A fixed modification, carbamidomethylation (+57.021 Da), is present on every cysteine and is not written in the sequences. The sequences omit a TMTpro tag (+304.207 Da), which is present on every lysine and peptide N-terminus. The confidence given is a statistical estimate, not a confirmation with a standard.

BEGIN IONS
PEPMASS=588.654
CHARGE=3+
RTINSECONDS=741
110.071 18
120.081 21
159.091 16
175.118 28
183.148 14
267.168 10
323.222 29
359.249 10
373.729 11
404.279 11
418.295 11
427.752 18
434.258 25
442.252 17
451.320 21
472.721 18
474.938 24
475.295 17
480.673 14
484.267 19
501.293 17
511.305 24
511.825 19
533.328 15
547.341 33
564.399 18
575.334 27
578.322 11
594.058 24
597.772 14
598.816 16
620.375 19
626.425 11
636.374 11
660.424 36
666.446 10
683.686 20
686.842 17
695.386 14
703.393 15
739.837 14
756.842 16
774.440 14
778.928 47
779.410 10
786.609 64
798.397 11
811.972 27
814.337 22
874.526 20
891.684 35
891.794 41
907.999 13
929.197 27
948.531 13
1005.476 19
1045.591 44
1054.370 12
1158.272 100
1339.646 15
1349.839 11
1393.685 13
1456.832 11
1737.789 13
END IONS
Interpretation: ELIVDAEDTWIR
ID confidence: almost certain, 99%
Calculated mass: 1762.9426 Da
Explained intensity: 15%
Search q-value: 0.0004
Neutral mass: 1762.940 Da
Peak labels: 159.091: immonium W, 175.118: y1+, 434.258: b1+, 547.341: b2+, 575.334: y4+, 660.424: b3+, 874.526: b5+, 1005.476: y8+

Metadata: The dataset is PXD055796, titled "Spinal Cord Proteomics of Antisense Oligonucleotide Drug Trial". In terms of species, the sample is from Homo sapiens. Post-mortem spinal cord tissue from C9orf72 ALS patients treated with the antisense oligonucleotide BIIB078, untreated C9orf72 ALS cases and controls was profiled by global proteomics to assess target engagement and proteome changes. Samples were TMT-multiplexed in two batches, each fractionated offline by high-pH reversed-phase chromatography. Sample details: run type: fraction series; material: spinal cord tissue; extract: high-pH reversed-phase peptide fraction; fraction: 62. Peptides were generated by digestion with trypsin. Instrument = Orbitrap Astral; fragmentation = HCD.